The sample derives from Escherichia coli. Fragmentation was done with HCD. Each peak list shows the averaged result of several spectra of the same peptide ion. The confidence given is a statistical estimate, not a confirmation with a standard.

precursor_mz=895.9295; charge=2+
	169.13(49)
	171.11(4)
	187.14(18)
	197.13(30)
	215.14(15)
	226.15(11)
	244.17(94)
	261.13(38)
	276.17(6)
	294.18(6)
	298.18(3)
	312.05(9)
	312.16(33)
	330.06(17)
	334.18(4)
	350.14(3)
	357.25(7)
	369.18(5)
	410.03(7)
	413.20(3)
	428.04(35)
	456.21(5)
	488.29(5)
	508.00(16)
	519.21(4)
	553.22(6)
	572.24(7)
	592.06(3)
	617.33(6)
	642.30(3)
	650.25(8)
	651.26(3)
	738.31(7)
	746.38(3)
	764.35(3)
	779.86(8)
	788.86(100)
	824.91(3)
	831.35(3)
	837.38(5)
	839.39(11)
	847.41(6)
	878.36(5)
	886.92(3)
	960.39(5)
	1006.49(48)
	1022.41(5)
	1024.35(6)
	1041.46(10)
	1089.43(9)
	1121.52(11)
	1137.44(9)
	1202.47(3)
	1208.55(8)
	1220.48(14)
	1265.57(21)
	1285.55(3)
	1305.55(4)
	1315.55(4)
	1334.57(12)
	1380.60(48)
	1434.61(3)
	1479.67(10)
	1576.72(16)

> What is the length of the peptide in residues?
16 amino acid residues.

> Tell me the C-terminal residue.
K, lysine.

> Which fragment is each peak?
y2 = 244.17 | y3 = 357.25 | y4 = 488.29 | y5 = 617.33 | y6 = 746.38 | y8 = 1006.49 | y9 = 1121.52 | y10 = 1208.55 | y11 = 1265.57 | y12 = 1380.60 | y13 = 1479.67 | y14 = 1576.72 | y14^2+ = 788.86 | y15^2+ = 839.39 | b2 = 215.14 | b13 = 1434.61 | y2-18 = 226.15 | y14-18^2+ = 779.86 | b2-18 = 197.13 | b3-18 = 294.18 | a2 = 187.14 | precursor-18^2+ = 886.92 | internal PY = 261.13 | internal TPV = 298.18 | internal PVD = 312.16 | internal PVDG = 369.18 | internal TPVD = 413.20 | internal PVDGS = 456.21 | internal PYEE = 519.21 | internal PYEEM = 650.25 | internal PYEEM isotope = 651.26

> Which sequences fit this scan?
ITPVDGSDPYEEMIPK [99%]

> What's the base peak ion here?
m/z 788.86 = y14^2+; the last 14 residues (PVDGSDPYEEMIPK), charge 2+.

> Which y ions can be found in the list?
y2, y3, y4, y5, y6, y8, y9, y10, y11, y12, y13, y14 and y15.

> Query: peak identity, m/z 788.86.
Identity of m/z 788.86: y14^2+ - the last 14 residues (PVDGSDPYEEMIPK), charge 2+.

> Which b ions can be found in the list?
b2 and b13.